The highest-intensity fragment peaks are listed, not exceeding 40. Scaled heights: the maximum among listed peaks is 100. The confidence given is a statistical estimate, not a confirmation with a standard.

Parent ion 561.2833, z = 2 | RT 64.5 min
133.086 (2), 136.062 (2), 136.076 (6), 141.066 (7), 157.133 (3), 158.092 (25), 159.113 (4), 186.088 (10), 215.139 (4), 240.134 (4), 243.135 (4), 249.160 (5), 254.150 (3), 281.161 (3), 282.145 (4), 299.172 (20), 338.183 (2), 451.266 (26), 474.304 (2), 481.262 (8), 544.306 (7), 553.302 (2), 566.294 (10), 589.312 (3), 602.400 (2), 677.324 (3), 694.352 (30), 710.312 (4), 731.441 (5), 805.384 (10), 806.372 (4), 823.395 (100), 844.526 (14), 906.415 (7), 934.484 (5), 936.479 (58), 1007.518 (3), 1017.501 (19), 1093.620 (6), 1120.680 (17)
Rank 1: NAIEQDYRL
Confidence: firm
Runners-up: none in contention
Elemental formula: C48H76N14O17
Error: +0.7 ppm
Bond coverage: 6 of 8
Neutral mass: 1120.552 Da
Order taken from the database: Y7-L9
Interpreted peaks:
imm Y 136.076
a2 158.092
b2 186.088
int(IE-CO) 215.139
int(IE) 243.135
b3-H2O 281.161
b3-NH3 282.145
b3 299.172
y3 451.266
y4 566.294
y5-NH3 677.324
y5 694.352
y6-H2O 805.384
y6-NH3 806.372
y6 823.395
y7 936.479
y8 1007.518

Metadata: The analysed material came from Homo sapiens. Conditions of this sample: material: primary tumor tissue (rectum); clinical group: rectum adenocarcinoma; extract: HLA class I peptides (W6/32 immunoprecipitation). Protease treatment was omitted before the peptides were measured. The data come from Orbitrap Ascend.